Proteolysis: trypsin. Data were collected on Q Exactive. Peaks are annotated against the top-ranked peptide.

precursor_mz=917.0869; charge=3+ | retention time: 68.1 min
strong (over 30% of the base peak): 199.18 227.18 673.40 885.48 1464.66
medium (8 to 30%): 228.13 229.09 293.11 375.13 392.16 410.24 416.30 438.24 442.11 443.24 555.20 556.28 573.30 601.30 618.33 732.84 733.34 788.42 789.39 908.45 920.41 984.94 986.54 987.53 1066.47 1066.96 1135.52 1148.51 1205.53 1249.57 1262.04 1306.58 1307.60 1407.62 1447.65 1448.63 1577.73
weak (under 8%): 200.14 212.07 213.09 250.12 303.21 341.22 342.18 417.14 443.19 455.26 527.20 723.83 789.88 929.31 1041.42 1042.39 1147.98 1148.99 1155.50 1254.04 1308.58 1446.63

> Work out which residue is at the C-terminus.
Arginine, symbol R.

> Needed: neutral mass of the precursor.
Applying (m/z − 1.00728) × 3 yields 2748.239 Da.

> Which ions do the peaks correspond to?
[(303.21, "y2 +KR"), (416.30, "y3 +L"), (673.40, "y6 +GAE"), (788.42, "y7 +D"), (885.48, "y8 +P"), (443.24, "y8++"), (986.54, "y9 +T"), (1135.52, "y10 +C[Methylthio]"), (1249.57, "y11 +N"), (1306.58, "y12 +G"), (1407.62, "y13 +T"), (1464.66, "y14 +G"), (732.84, "y14++"), (1577.73, "y15 +I"), (789.39, "y15++"), (920.41, "y17++ +C[Methylthio]L"), (984.94, "y18++ +E"), (1066.47, "y19++ +Y"), (1147.98, "y20++ +Y"), (1262.04, "y22++ +NN"), (227.18, "b2 +LL"), (341.22, "b3 +N"), (455.26, "b4 +N"), (618.33, "b5 +Y"), (200.14, "y3-NH3++"), (1446.63, "y14-H2O"), (1447.65, "y14-NH3"), (723.83, "y14-H2O++"), (438.24, "b4-NH3"), (601.30, "b5-NH3"), (1041.42, "b8-H2O"), (1042.39, "b8-NH3"), (1155.50, "b9-NH3"), (199.18, "a2"), (213.09, "internal PD"), (228.13, "internal LN"), (229.09, "internal NN"), (293.11, "internal YE"), (342.18, "internal LNN"), (442.11, "internal YEC[Methylthio]"), (555.20, "internal YEC[Methylthio]L"), (733.34, "y14++ iso1")]

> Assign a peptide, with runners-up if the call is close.
LLNNYYEC[Methylthio]LIGTGNC[Methylthio]TPDGAELKR
Probability: 0.99

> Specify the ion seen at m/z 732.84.
The ion y14++ gives the peak at m/z 732.84; it corresponds to the last 14 residues (GTGNCTPDGAELKR), charge 2+.

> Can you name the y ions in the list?
y2, y3, y6, y7, y8, y9, y10, y11, y12, y13, y14, y15, y17, y18, y19, y20 and y22.

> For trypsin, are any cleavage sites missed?
1: after K23.